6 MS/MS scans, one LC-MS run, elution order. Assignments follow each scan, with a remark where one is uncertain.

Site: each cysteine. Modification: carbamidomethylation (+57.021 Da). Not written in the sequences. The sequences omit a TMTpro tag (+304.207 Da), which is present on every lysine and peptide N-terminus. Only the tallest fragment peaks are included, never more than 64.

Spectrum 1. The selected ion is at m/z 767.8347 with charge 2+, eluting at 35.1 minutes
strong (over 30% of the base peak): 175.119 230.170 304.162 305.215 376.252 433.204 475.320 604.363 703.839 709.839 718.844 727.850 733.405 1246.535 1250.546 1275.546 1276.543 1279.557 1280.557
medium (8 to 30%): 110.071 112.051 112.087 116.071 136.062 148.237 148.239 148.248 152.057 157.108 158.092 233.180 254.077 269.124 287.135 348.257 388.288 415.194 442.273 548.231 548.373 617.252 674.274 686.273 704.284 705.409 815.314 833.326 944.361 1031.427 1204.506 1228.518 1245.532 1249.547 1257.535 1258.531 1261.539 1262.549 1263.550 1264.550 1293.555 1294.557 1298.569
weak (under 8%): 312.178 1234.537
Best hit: AVEESS[Phospho]DEER
Match probability: 90%
Lower-ranked matches: AVEES[Phospho]SDEER (5%)
Bonds covered: 8 of 9 | Organism: Homo sapiens | Observed mass: 1533.655 Da
Identified fragments, taking the likeliest candidate:
  433.204 y3
  175.119 y1
  718.844 precursor-H3PO4²⁺
  304.162 y2
  376.252 b1
  733.405 b4
  604.363 b3
  475.320 b2
  305.215 cleaved tag
  348.257 a1
  704.284 y6-H3PO4
  548.231 y4
  415.194 y3-H2O
  112.087 imm(R-NH3)
  833.326 y7-H3PO4
  158.092 y1-NH3
  287.135 y2-NH3
  157.108 y1-H2O
  705.409 a4
  617.252 y5-H3PO4

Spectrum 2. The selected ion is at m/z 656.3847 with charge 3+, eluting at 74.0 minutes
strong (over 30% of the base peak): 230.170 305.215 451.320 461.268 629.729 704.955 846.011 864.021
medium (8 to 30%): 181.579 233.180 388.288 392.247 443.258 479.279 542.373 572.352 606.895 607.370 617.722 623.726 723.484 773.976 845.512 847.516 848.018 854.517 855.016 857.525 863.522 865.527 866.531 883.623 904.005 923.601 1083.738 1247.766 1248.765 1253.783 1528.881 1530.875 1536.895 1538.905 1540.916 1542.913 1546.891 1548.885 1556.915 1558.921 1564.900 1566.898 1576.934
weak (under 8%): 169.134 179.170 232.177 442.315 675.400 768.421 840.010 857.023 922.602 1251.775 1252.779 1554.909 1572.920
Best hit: SS[Phospho]PVESLKK
Match probability: 99%
Lower-ranked matches: none
Bonds covered: 6 of 8 | Organism: Homo sapiens | Observed mass: 1966.132 Da
Identified fragments:
  461.268 b2-H3PO4
  704.955 y7²⁺
  305.215 cleaved tag
  451.320 y1
  623.726 precursor-H3PO4³⁺
  392.247 b1
  542.373 y4²⁺
  606.895 y5²⁺
  1083.738 y4
  883.623 y2
  442.315 y2²⁺

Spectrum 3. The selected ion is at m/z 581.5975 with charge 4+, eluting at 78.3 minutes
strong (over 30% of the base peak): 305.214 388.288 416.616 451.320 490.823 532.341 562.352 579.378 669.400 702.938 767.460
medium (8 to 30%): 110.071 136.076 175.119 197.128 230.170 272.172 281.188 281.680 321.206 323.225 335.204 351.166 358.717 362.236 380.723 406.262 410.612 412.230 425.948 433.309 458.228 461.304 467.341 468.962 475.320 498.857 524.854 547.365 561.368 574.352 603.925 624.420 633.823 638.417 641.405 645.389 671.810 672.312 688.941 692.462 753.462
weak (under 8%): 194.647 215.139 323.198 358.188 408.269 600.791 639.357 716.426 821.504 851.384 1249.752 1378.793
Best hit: GLGHPPSS[Phospho]PLLKK
Match probability: 80%
Lower-ranked matches: GLGHPPS[Phospho]SPLLKK (20%)
Organism: Homo sapiens | Observed mass: 2322.361 Da
Identified fragments, taking the likeliest candidate:
  451.320 y1
  305.214 cleaved tag
  532.341 b3
  669.400 b4
  433.309 y1-H2O
  603.925 y5²⁺
  641.405 a4
  110.071 imm(H)
  335.204 b4²⁺
  475.320 b2
  498.857 y3²⁺
  362.236 b1

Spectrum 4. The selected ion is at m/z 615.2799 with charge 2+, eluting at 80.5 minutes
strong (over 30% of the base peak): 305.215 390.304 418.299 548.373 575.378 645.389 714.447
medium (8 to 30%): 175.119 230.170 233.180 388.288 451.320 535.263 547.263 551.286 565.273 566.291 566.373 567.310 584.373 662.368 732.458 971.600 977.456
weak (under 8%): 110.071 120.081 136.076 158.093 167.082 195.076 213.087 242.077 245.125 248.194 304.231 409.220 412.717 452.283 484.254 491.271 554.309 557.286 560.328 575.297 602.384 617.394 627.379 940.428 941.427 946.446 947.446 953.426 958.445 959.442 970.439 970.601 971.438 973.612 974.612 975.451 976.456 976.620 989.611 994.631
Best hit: FDS[Phospho]SFSR
Match probability: 55%
Lower-ranked matches: FDSS[Phospho]FSR (35%)
Organism: Homo sapiens | Observed mass: 1228.545 Da
Identified fragments, taking the likeliest candidate:
  305.215 cleaved tag
  566.291 precursor-H3PO4²⁺
  565.273 y5-H3PO4
  175.119 y1
  567.310 b2
  158.093 y1-NH3
  245.125 y2-NH3
  120.081 imm(F)
  452.283 b1
  409.220 y3

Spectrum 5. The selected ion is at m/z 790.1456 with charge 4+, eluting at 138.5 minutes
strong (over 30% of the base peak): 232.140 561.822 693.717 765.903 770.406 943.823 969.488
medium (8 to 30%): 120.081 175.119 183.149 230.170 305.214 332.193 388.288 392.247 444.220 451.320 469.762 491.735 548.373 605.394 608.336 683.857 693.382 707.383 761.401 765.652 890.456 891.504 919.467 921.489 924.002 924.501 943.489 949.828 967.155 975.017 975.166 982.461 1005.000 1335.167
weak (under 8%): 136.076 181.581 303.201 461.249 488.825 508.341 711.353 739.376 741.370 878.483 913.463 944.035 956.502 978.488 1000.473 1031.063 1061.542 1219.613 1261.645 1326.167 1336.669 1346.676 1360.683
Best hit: SFS[Phospho]MQDLTLIRDEDALPLQRPDGR
Match probability: 90%
Lower-ranked matches: S[Phospho]FSMQDLTLIRDEDALPLQRPDGR (5%)
Bonds covered: 9 of 23 | Organism: Homo sapiens | Observed mass: 3156.553 Da
Identified fragments, taking the likeliest candidate:
  232.140 y2
  561.822 y10²⁺
  969.488 b14-H3PO4²⁺
  693.717 y18³⁺ 13C
  921.489 y8-NH3
  765.652 precursor-H3PO4⁴⁺
  305.214 cleaved tag
  120.081 imm(F)
  982.461 b6-H3PO4
  693.382 y18³⁺
  469.762 y8²⁺
  175.119 y1
  1005.000 b15-H3PO4²⁺
  392.247 b1
  444.220 y4
  683.857 y12²⁺
  707.383 int. PLQRPD
  608.336 b3-H3PO4
  461.249 y8-NH3²⁺
  1031.063 y18-NH3²⁺
  739.376 b4-H3PO4
  1061.542 b16-H3PO4²⁺
  711.353 y6-NH3
  741.370 y13²⁺

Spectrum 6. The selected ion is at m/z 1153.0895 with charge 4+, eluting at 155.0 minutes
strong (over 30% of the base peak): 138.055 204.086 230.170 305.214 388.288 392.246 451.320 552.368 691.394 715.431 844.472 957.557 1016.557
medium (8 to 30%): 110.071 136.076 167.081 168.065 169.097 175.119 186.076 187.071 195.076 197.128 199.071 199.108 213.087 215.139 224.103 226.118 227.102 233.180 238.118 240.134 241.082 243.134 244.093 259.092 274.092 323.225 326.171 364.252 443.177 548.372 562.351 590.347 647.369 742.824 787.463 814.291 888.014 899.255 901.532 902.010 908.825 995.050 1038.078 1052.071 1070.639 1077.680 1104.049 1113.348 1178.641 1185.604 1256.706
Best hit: SPTTPIDPEKQWNLAS[Phospho]PSEETLNEGEILEYTK
Match probability: 90%
Lower-ranked matches: SPTTPIDPEKQWNLASPS[Phospho]EETLNEGEILEYTK (5%)
Bonds covered: 15 of 31 | Organism: Homo sapiens | Observed mass: 4608.329 Da
Identified fragments, taking the likeliest candidate:
  451.320 y1
  552.368 y2
  305.214 cleaved tag
  1016.557 b7
  392.246 b1
  715.431 y3
  691.394 b4
  957.557 y5
  844.472 y4
  241.082 int. EE-H2O
  902.010 b11²⁺
  590.347 b3
  1052.071 b13²⁺
  136.076 imm(Y)
  259.092 int. EE
  244.093 int. NE
  213.087 int. DP
  326.171 int. PID
  215.139 int. TL
  227.102 int. PE
  199.108 int. PT
  187.071 int. EG
  243.134 int. EI
  901.532 b6
  1178.641 b16-H3PO4²⁺
  364.252 a1
  1256.706 y8
  562.351 a3
  787.463 int. PEKQ
  443.177 int. PSEE
  1070.639 y6
  995.050 b12²⁺
  197.128 int. TL-H2O

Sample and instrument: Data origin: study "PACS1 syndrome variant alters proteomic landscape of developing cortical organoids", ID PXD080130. The biological material was derived from Homo sapiens. The enzyme used for digestion was trypsin. The instrument in this experiment was Orbitrap Fusion Lumos; ions were fragmented by HCD.